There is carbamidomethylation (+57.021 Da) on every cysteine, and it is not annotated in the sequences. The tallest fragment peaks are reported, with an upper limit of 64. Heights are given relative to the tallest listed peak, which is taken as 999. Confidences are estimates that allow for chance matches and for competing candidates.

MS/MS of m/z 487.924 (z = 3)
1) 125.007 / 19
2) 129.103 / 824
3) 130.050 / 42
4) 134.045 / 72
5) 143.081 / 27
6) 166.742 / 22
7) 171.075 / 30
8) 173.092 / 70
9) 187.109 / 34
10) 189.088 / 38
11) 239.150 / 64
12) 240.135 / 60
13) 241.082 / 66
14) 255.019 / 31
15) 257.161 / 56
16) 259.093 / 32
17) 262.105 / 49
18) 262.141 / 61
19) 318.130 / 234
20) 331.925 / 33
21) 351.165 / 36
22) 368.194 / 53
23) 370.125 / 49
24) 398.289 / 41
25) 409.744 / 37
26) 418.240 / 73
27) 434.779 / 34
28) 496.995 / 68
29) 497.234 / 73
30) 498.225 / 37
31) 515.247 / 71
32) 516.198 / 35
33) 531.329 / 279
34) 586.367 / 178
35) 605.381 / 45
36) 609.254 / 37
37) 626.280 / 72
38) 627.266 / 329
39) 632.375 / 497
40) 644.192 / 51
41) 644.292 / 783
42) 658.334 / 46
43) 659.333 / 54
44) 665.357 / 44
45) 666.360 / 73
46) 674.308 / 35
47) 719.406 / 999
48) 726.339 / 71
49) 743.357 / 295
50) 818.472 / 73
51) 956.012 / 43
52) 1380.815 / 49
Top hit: KQEEEVSTLRKD, very high, 99%
Chemical formula: C60H104N18O24
Calculated monoisotopic mass: 1460.7471 Da
Share of listed intensity explained: 67%
Taxon: Homo sapiens
Precursor neutral mass: 1460.750 Da
Order taken from the database: K1-Q2
Peak annotations: 134.045 (y1) | 262.141 (y2) | 418.240 (y3) | 531.329 (y4) | 632.375 (y5) | 719.406 (y6) | 818.472 (y7) | 409.744 (y7(2+)) | 257.161 (b2) | 515.247 (b4) | 644.292 (b5) | 743.357 (b6) | 658.334 (y11-18(2+)) | 239.150 (b2-18) | 240.135 (b2-17) | 368.194 (b3-18) | 497.234 (b4-18) | 498.225 (b4-17) | 626.280 (b5-18) | 627.266 (b5-17) | 726.339 (b6-17) | 171.075 (int. ST-18) | 187.109 (int. VS) | 189.088 (int. ST) | 241.082 (int. EE-18) | 259.093 (int. EE) | 398.289 (int. LRK) | 516.198 (int. QEEE)

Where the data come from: The analysed material came from Homo sapiens. The peptide ions were fragmented by HCD.